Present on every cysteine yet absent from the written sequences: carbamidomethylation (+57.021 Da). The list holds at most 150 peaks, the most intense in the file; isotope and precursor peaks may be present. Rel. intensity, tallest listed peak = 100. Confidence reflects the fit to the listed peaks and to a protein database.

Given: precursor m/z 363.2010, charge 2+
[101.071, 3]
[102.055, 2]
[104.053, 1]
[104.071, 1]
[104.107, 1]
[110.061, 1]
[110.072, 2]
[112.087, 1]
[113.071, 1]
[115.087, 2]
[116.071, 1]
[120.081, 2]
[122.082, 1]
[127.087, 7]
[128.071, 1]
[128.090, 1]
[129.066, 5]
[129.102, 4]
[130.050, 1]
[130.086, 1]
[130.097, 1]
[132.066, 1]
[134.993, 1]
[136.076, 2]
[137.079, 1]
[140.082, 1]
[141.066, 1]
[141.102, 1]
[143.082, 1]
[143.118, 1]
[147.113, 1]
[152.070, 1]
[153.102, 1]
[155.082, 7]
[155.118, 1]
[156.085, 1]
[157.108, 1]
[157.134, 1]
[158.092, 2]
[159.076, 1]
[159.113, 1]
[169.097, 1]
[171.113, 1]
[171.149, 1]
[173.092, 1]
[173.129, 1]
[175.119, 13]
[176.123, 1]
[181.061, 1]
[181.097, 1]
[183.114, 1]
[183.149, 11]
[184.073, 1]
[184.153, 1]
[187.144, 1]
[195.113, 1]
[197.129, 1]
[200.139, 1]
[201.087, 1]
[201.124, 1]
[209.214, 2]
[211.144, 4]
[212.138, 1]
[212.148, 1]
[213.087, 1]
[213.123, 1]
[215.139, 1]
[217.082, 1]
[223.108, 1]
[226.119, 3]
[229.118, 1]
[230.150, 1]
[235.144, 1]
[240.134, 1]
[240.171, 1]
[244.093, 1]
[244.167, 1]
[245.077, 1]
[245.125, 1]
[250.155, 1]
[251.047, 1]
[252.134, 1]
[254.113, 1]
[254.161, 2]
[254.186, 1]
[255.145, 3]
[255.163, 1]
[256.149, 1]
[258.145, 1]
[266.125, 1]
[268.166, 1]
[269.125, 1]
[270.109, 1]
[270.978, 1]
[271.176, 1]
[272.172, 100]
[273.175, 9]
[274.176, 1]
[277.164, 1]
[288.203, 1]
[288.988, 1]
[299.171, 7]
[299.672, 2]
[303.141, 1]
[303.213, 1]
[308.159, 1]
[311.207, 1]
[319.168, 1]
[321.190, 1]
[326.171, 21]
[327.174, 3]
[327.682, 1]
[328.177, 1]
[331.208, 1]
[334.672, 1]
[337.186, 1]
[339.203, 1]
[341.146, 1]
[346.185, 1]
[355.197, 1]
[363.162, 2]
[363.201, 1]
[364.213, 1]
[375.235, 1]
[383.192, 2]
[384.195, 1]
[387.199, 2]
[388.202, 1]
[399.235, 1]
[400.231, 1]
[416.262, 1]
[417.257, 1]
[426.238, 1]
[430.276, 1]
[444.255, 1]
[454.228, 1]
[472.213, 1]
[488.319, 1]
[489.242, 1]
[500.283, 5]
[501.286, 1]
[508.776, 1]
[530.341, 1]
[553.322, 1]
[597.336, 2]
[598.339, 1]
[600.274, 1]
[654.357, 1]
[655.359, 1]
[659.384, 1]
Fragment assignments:
101.071	a2
112.087	imm(R-NH3)
127.087	internal GP-CO
128.090	internal GP-CO isotope
129.066	b2
155.082	internal GP
156.085	internal GP isotope
157.108	y1-H2O
158.092	y1-NH3
175.119	y1
176.123	y1 isotope
183.149	internal PL-CO
184.153	internal PL-CO isotope
201.124	internal LD-CO
211.144	internal PL
212.148	internal PL isotope
213.087	internal DP
226.119	b3
229.118	internal LD
254.161	y2-H2O
255.145	y2-NH3
255.163	y2-H2O isotope
256.149	y2-NH3 isotope
268.166	internal GPL
272.172	y2
273.175	y2 isotope
274.176	y2 2nd isotope
299.171	y5++
299.672	y5++ isotope
311.207	a4
319.168	y6-NH3++
321.190	b4-H2O
326.171	internal PLD
327.174	internal PLD isotope
327.682	y6++
328.177	internal PLD 2nd isotope
339.203	b4
363.201	precursor++
383.192	internal GPLD
384.195	internal GPLD isotope
387.199	y3
388.202	y3 isotope
426.238	a5
454.228	b5
500.283	y4
501.286	y4 isotope
597.336	y5
598.339	y5 isotope
654.357	y6
655.359	y6 isotope
Peptide call: AGPLDPR, confident, 99%
Elemental formula: C31H52N10O10; Mass error: +0.9 ppm; Share of listed intensity explained: 80%; Cleavages seen: 6 of 6; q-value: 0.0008; Measured neutral mass: 724.387 Da

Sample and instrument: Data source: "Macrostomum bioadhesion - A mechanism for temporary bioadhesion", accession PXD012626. Material from Macrostomum lignano was analysed. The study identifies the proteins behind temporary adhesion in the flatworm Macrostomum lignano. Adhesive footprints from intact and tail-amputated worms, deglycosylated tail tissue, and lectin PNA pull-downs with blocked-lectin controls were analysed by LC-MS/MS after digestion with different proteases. Sample conditions: strain: DV1. Proteolytic enzyme: trypsin. Fragment spectra were generated by HCD and measured on Q Exactive.